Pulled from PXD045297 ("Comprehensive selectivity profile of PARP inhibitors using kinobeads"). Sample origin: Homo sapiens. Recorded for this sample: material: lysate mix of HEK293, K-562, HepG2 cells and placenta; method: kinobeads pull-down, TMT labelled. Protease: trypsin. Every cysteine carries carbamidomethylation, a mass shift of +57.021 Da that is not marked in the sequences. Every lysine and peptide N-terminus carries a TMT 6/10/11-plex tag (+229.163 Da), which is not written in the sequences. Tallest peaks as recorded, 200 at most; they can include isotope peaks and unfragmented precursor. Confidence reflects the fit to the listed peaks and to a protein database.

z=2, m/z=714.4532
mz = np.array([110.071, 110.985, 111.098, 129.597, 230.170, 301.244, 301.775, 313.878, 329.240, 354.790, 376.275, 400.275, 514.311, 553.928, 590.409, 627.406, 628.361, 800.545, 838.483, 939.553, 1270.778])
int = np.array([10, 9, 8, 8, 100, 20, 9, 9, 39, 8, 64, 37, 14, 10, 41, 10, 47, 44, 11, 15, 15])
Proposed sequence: VANNPLTIK
How sure: very high
Alternative assignments: nothing close
PTMs: only the fixed ones | Elemental formula: C59[13C]8H116N14[15N]2O17 | Share of listed intensity explained: 82% | Bond coverage: 7 of 8 | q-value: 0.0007 | Organism: Homo sapiens | Measured neutral mass: 1426.892 Da | Order not shown by the fragments: P5-L6
Peak labels: [(230.170, "intact tag"), (301.244, "a1"), (329.240, "b1"), (376.275, "y1"), (400.275, "b2"), (514.311, "b3"), (590.409, "y3"), (628.361, "b4"), (800.545, "y5"), (838.483, "b6"), (939.553, "b7")]